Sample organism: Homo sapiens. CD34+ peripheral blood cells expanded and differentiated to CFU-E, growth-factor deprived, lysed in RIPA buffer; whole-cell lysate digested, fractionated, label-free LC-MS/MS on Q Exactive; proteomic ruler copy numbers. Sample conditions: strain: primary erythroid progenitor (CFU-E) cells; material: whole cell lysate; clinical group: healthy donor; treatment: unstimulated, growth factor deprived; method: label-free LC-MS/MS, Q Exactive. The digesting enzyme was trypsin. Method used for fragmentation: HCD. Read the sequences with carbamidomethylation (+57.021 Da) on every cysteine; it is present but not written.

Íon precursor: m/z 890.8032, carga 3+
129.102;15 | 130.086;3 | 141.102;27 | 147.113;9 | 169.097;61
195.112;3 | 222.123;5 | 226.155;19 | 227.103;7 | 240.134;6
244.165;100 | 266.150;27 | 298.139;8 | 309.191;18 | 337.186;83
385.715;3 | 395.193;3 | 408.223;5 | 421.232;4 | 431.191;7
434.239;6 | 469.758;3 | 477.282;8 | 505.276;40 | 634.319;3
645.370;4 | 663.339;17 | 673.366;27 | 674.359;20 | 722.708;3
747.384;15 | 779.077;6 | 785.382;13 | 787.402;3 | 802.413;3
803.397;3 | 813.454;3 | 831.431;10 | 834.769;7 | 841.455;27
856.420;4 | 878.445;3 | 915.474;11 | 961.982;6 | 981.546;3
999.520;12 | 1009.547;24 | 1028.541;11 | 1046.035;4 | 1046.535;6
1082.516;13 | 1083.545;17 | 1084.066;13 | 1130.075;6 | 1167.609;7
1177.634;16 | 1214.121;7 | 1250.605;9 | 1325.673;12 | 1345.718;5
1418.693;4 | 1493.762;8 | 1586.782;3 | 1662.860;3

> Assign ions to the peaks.
y1 at 147.11, y2 at 244.17, y7 at 803.40, y9 at 1028.54, y12 at 1325.67, y12^2 at 663.34, y14 at 1493.76, y14^2 at 747.38, y16^2 at 831.43, y18^2 at 915.47, y20^2 at 999.52, y24^2 at 1167.61, y26^3 at 834.77, b2 at 169.10, b3 at 266.15, b4 at 337.19, b5 at 434.24, b6 at 505.28, b8 at 673.37, b10 at 841.46, b12 at 1009.55, b14 at 1177.63, b16 at 1345.72, b26^2 at 1214.12, y1-H2O at 129.10, y1-NH3 at 130.09, y2-H2O at 226.16, y7-H2O at 785.38, a2 at 141.10, a4 at 309.19, a6 at 477.28, a8 at 645.37, a12 at 981.55, int(PE) at 227.10, int(APA) at 240.13, int(APE) at 298.14, int(PAPE) at 395.19, int(PAFD) at 431.19

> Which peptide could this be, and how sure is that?
PAPAPAPAPAPAPAPAPEAPKEPAFDPK (99%)